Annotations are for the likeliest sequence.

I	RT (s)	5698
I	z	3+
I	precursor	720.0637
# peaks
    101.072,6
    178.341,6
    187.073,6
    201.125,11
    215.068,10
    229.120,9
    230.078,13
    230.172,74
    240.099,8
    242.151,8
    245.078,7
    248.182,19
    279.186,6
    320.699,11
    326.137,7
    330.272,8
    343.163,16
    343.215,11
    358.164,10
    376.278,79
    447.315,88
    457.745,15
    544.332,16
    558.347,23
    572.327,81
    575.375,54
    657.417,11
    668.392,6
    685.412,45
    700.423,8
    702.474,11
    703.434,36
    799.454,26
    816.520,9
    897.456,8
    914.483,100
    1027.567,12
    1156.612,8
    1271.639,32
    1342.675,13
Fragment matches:
- y(1) +K[TMT6plex], 376.278
- y(2) +A, 447.315
- y(3) +Q, 575.375
- y(4) +Q, 703.434
- y(5) +L, 816.520
- b(2) +[TMT6plex]-NK[Succinyl], 572.327
- b(3) +L, 685.412
- b(4) +N, 799.454
- b(5) +D, 914.483
- b(5)++, 457.745
- b(6) +L, 1027.567
- b(7) +E, 1156.612
- b(8) +D, 1271.639
- b(9) +A, 1342.675
- y(3)-NH3, 558.347
- b(5)-NH3, 897.456
- a(2), 544.332
- a(3), 657.417
- internal DA, 187.073
- internal DL-CO, 201.125
- internal DL, 229.120
- internal ND, 230.078
- internal LQ, 242.151
- internal ED, 245.078
- internal LND, 343.163
- internal DLE, 358.164
- imm(Q), 101.072
- intact tag, 230.172
Putative IDs:
- [TMT6plex]-NK[Succinyl]LNDLEDALQQAK[TMT6plex] (0.90)
Elemental formula: C87[13C]8H158N22[15N]2O32
Bond coverage: 12 of 13
Protein: Keratin, type II cytoskeletal 1 (KRT1, P04264)
Residues: 442-455
Taxon: Homo sapiens
Precursor neutral mass: 2157.169 Da
Order not fixed by the main ion series: N1-K2

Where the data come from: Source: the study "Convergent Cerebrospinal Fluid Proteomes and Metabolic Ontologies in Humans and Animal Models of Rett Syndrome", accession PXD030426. The study's record names Homo sapiens and Rattus norvegicus. The digest was prepared with trypsin. The fragmentation method was HCD, and the measurements were made on Orbitrap Fusion Lumos.